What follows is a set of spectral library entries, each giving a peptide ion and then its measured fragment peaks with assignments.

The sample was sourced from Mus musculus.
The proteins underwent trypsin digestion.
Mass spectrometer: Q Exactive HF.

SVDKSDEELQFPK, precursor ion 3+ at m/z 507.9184
(100.112, 1)
(101.071, 6) Imm-Q
(102.055, 9) Imm-E
(104.053, 9)
(110.071, 5)
(112.087, 1)
(114.091, 7)
(120.081, 10) Imm-F
(127.087, 2)
(129.102, 32) y1-H2O
(130.086, 4) y1-NH3
(136.076, 4)
(141.102, 2)
(143.118, 1)
(147.076, 1)
(147.113, 11) y1
(152.056, 3)
(159.113, 100) a2
(166.965, 3)
(175.090, 2)
(175.119, 7)
(184.108, 1)
(186.087, 8)
(187.107, 15) b2
(187.145, 1)
(195.076, 2)
(197.128, 1)
(198.124, 1)
(201.123, 4)
(203.103, 1)
(209.092, 5)
(212.102, 8)
(214.224, 5)
(215.139, 1)
(217.082, 1)
(217.134, 1)
(218.150, 4)
(225.122, 1)
(226.118, 15)
(226.155, 5) y2-H2O
(227.102, 2)
(229.118, 1)
(242.150, 5) internal-LQ
(244.129, 10) internal-DK
(244.165, 35) y2
(258.123, 1)
(264.988, 1)
(288.147, 1)
(328.187, 2)
(331.161, 4) internal-DKS
(353.181, 1)
(373.835, 1)
(391.233, 17) y3
(416.295, 1)
(446.188, 5) internal-DKSD
(461.151, 1) internal-SDEE
(499.237, 1)
(501.280, 3) y4-H2O
(502.265, 6) y4-NH3
(515.283, 4)
(519.293, 6) y4
(546.322, 2)
(547.235, 3)
(575.232, 2)
(610.810, 4) y10²⁺
(628.366, 5)
(632.288, 3) b6
(632.375, 9) y5
(659.320, 6) y11-H2O²⁺
(668.325, 15) y11²⁺
(690.374, 8)
(699.400, 5)
(700.404, 6)
(702.293, 1)
(704.273, 5)
(716.405, 3)
(728.368, 1)
(761.331, 3) b7
(761.417, 5) y6
(786.374, 1)
(829.490, 3)
(858.396, 1)
(872.448, 1) y7-H2O
(890.372, 6) b8
(890.462, 3) y7
(1005.484, 4) y8
(1074.498, 2)
(1092.516, 11) y9
Confidence: secure, 99%

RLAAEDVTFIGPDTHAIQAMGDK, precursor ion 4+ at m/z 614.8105
(110.071, 3) Imm-H
(120.076, 3)
(120.081, 100) Imm-F
(129.102, 21) y1-H2O
(130.086, 9) y1-NH3
(136.076, 10)
(147.113, 18) y1
(155.081, 3) internal-GP
(157.133, 12) internal-LA-CO
(159.091, 4)
(175.119, 11)
(181.133, 4)
(183.113, 3) internal-VT-H2O
(185.128, 12) internal-LA
(185.165, 9)
(188.070, 3)
(197.128, 7)
(201.087, 3) internal-AE
(201.112, 3)
(201.123, 94) internal-VT
(209.128, 3)
(210.025, 3)
(213.159, 4)
(215.139, 2)
(221.128, 18) internal-TF-CO
(228.134, 4)
(229.118, 27)
(233.165, 15)
(239.113, 4) internal-TH
(249.123, 7) internal-TF
(270.108, 3) internal-GPD
(278.153, 9)
(303.214, 20)
(304.159, 3)
(309.925, 3)
(316.113, 8) internal-AED
(316.151, 3) y6-H2O²⁺
(319.160, 8) y3
(376.600, 3)
(412.265, 3) b4
(419.723, 13) b8-H2O²⁺
(428.729, 11) b8²⁺
(441.957, 3)
(442.958, 10)
(450.200, 3) y4
(479.261, 8)
(490.740, 18)
(493.224, 2)
(493.260, 3) b9-H2O²⁺
(510.736, 18)
(521.238, 8) y5
(533.232, 3)
(536.264, 8) y10²⁺
(541.308, 8) b5
(554.300, 3)
(563.790, 3)
(579.250, 7)
(642.306, 27) y12²⁺
(650.298, 3)
(655.395, 3)
(655.896, 7)
(656.335, 59) b6
(661.804, 3) y13-H2O²⁺
(662.314, 2)
(669.326, 12)
(669.496, 3)
(670.755, 3)
(670.816, 69) y13²⁺
(682.338, 4)
(692.333, 7)
(698.876, 3)
(702.349, 9)
(712.873, 4)
(720.353, 12)
(727.356, 38) y14²⁺
(748.866, 36)
(755.405, 17) b7
(758.893, 7)
(761.336, 3)
(762.381, 9) y7
(770.374, 59)
(800.889, 9) y15²⁺
(805.407, 15)
(815.436, 8)
(833.416, 15) y8
(838.442, 29) b8-H2O
(851.411, 4) y16²⁺
(856.451, 21) b8
(878.941, 3)
(888.440, 2)
(929.465, 3)
(970.473, 9) y9
(975.523, 3) a9
(976.527, 3) a9 13C
(989.514, 4)
(998.483, 3)
(1003.519, 17) b9
(1071.522, 3) y10
(1340.615, 4) y13
(1719.968, 2)
Confidence: secure, 99%

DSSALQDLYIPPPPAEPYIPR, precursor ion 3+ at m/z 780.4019
(101.072, 5) Imm-Q
(116.071, 5)
(120.081, 18)
(126.055, 29)
(133.061, 7)
(136.076, 39) Imm-Y
(147.113, 4)
(155.082, 6)
(159.091, 19)
(167.117, 5) internal-PP-CO
(169.098, 6) internal-PA
(169.133, 6)
(173.056, 5)
(175.119, 4) y1
(183.150, 5) internal-IP-CO
(185.056, 6) b2-H2O
(185.165, 7)
(187.144, 14)
(188.071, 20)
(195.113, 23) internal-PP
(197.129, 6)
(203.065, 6) b2
(205.098, 15)
(209.092, 6)
(211.144, 4) internal-IP
(215.140, 7)
(229.119, 5) internal-DL
(242.149, 8) internal-LQ
(244.092, 4) internal-QD
(255.146, 5) y2-NH3
(272.088, 6) b3-H2O
(272.171, 6) y2
(292.129, 17)
(296.125, 5)
(298.142, 4) internal-PAE
(299.173, 5)
(343.124, 15) b4-H2O
(353.185, 5)
(357.177, 16) internal-LQD
(361.138, 5) b4
(392.182, 8) internal-DLY
(395.191, 4) internal-PPAE
(446.235, 5)
(472.258, 6)
(474.219, 7) b5
(520.284, 95) y9²⁺
(568.726, 5)
(568.807, 74) y10²⁺
(617.336, 100) y11²⁺
(618.832, 5)
(645.370, 32) y5
(791.385, 6)
(800.898, 5)
(812.378, 5) b8-H2O
(830.385, 14) b8
(905.477, 5)
(942.508, 42) y8
(943.498, 23)
(993.435, 14) b9
(1039.556, 67) y9
(1115.598, 6)
(1136.612, 27) y10
(1233.662, 26) y11
Confidence: secure, 99%

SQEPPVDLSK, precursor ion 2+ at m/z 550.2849
(102.055, 1) Imm-E
(105.066, 41)
(110.071, 3)
(129.102, 3) y1-H2O
(130.086, 1) y1-NH3
(131.081, 1)
(136.075, 5)
(147.113, 3) y1
(159.076, 3)
(164.034, 2)
(169.133, 3)
(171.076, 1)
(175.119, 1)
(181.060, 18)
(181.097, 2)
(188.103, 5) a2
(198.087, 3) b2-H2O
(199.071, 16) b2-NH3
(209.092, 3)
(213.985, 5)
(216.097, 89) b2
(230.113, 1) internal-QE-CO
(234.144, 6) y2
(240.097, 1) internal-QE-H2O
(241.081, 5)
(258.108, 2) internal-QE
(294.180, 1) internal-PPV
(300.118, 2)
(310.103, 4)
(312.154, 9) internal-PVD
(327.129, 3) b3-H2O
(328.113, 11) b3-NH3
(329.691, 3) y6²⁺
(338.134, 1)
(345.139, 19) b3
(347.228, 6) y3
(378.217, 16) y7²⁺
(405.976, 4)
(406.227, 2)
(409.207, 10) internal-PPVD
(430.239, 1)
(462.255, 9) y4
(497.763, 2) y9-H2O²⁺
(512.271, 2) internal-PVDLS
(520.241, 6)
(522.291, 5) internal-PPVDL
(531.263, 6)
(561.324, 2) y5
(567.297, 4)
(609.323, 4) internal-PPVDLS
(627.333, 6)
(634.005, 6)
(634.340, 4)
(634.676, 2)
(651.331, 3)
(658.375, 22) y6
(701.368, 2)
(702.025, 1)
(702.355, 1)
(737.417, 7) y7-H2O
(755.428, 100) y7
(841.426, 1)
(866.460, 18) y8-H2O
(884.470, 18) y8
(995.503, 4) y9-NH3
Confidence: secure, 99%

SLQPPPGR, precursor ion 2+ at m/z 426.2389
(101.071, 39) Imm-Q
(102.055, 12)
(110.071, 6)
(116.071, 1)
(120.081, 5)
(126.054, 2)
(129.066, 2)
(129.102, 18)
(130.086, 8)
(136.075, 3)
(147.113, 20)
(156.076, 6)
(159.112, 8)
(173.128, 53) a2
(175.119, 11) y1
(181.096, 2)
(195.113, 2)
(197.128, 24)
(201.123, 22) b2
(207.081, 2)
(208.108, 3)
(209.092, 9)
(213.626, 11) y4²⁺
(215.080, 6)
(215.093, 2)
(215.139, 15)
(218.150, 3)
(225.123, 6)
(226.082, 2)
(226.154, 3)
(235.118, 6)
(239.114, 2)
(240.115, 3)
(242.149, 3)
(243.133, 5)
(244.165, 11)
(246.180, 11)
(249.097, 2)
(253.129, 28)
(262.153, 13) y5²⁺
(266.147, 2)
(306.144, 2)
(317.176, 19)
(320.170, 3)
(329.191, 8) y3
(339.164, 2)
(357.212, 2)
(361.167, 3)
(367.195, 2)
(368.700, 2)
(372.221, 2)
(375.222, 3)
(382.171, 2)
(393.721, 2)
(409.219, 2) y4-NH3
(417.204, 2)
(468.207, 2)
(473.198, 2)
(479.223, 3)
(488.306, 5)
(495.178, 2)
(506.274, 2) y5-NH3
(521.305, 2)
(523.298, 100)
(580.269, 13)
(585.370, 3)
(590.255, 8)
(599.338, 3)
(607.293, 2)
(608.261, 16)
(633.341, 3)
(634.328, 8) y6-NH3
(651.355, 6) y6
(665.314, 2)
(703.394, 3)
(713.378, 5)
(723.330, 2)
(829.436, 3)
Confidence: secure, 99%

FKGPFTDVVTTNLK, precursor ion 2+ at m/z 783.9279
(110.071, 3)
(120.081, 15) Imm-F
(129.102, 100) y1-H2O
(130.086, 4) y1-NH3
(136.076, 9)
(147.113, 12) y1
(155.081, 3) internal-GP
(159.091, 4)
(173.128, 3) internal-VT-CO
(174.401, 3)
(175.119, 4)
(192.842, 3)
(201.123, 3) internal-VT
(214.119, 5)
(276.170, 18) b2
(279.134, 19)
(303.946, 5)
(326.010, 3)
(333.191, 5) b3
(475.288, 4) y4
(576.332, 11) y5
(617.836, 3) y11²⁺
(646.349, 3) y12²⁺
(675.401, 4) y6
(710.395, 13) y13²⁺
(742.980, 3)
(758.389, 3)
(889.495, 5) y8
(990.539, 11) y9
(1234.672, 9) y11
(1235.664, 10)
(1291.688, 29) y12
Confidence: secure, 99%